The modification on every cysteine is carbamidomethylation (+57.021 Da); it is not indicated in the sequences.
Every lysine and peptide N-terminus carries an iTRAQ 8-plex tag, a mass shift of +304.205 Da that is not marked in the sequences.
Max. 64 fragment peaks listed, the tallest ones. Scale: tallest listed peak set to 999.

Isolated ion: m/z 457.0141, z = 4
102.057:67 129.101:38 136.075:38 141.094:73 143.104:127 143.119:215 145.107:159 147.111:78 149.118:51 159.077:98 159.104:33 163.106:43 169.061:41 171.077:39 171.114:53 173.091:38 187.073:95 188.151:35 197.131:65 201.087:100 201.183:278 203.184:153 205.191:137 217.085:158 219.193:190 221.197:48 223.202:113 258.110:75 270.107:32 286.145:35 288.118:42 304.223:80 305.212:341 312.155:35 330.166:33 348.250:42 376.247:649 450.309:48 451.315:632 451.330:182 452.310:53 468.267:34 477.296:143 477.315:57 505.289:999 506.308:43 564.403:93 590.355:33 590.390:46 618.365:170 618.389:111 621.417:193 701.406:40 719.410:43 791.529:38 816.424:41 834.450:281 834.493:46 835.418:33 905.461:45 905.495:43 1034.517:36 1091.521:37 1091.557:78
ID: AEITDAEGLGLK, 99%
PTMs: only the fixed ones
Bonds covered: 11 of 11
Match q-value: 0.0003
Protein: Dynactin subunit 1 (DCTN1, A0ABI7YC85)
Position in protein: 933-944
Protein's organism: Felis catus
Stretches of unproven order: none
Annotation: 173.091 -> internal-AE-CO, 201.087 -> internal-AE, 270.107 -> internal-TDA-H2O, 288.118 -> internal-TDA, 305.212 -> tag ion, 312.155 -> internal-ITD-H2O, 330.166 -> internal-ITD, 348.250 -> a1, 376.247 -> b1, 451.315 -> y1, 477.296 -> a2, 505.289 -> b2, 564.403 -> y2, 590.390 -> a3, 618.365 -> b3, 621.417 -> y3, 701.406 -> b4-H2O, 719.410 -> b4, 791.529 -> y5, 816.424 -> b5-H2O, 834.450 -> b5, 905.495 -> b6, 1034.517 -> b7, 1091.557 -> b8

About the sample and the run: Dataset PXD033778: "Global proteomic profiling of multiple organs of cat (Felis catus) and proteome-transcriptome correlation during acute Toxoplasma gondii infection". The sample originates from Felis catus. The sample: time: 7 days post-infection. Digestion was done with trypsin. Spectra were acquired on TripleTOF 5600.